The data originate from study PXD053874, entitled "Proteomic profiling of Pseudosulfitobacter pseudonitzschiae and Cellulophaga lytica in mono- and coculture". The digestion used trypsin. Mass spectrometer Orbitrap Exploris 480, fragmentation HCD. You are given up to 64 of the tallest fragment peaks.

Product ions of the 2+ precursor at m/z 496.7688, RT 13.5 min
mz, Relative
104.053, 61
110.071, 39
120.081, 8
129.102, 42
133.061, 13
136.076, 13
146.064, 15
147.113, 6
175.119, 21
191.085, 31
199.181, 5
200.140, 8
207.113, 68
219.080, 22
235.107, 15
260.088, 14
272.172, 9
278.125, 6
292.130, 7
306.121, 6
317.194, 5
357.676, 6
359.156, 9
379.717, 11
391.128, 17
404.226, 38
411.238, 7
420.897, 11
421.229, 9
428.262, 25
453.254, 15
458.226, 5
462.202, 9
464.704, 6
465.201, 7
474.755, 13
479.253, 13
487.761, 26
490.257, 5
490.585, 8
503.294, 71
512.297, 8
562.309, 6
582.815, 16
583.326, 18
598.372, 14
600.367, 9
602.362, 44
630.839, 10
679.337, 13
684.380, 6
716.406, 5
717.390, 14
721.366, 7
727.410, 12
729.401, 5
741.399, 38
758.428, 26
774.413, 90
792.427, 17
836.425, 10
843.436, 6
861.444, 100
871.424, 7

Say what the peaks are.
175.119 [y1]; 272.172 [y2]; 758.428 [y7]; 379.717 [y7(2+)]; 453.254 [y8(2+)]; 235.107 [b2]; 292.130 [b3]; 721.366 [b7]; 512.297 [y4-NH3]; 583.326 [y5-NH3]; 684.380 [y6-NH3]; 741.399 [y7-NH3]; 207.113 [a2]; 487.761 [parent-H2O(2+)]; 120.081 [imm(F)]

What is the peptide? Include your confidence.
SFGTATRPR
ID confidence: 99%

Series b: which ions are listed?
b2, b3 and b7.

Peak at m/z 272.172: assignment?
m/z 272.172 is assigned as y2, that is, the last 2 residues (PR), charge 1+.

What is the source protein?
Large ribosomal subunit protein uL18 (rplR, F0RF08, Cellulophaga lytica), residues 20 to 28.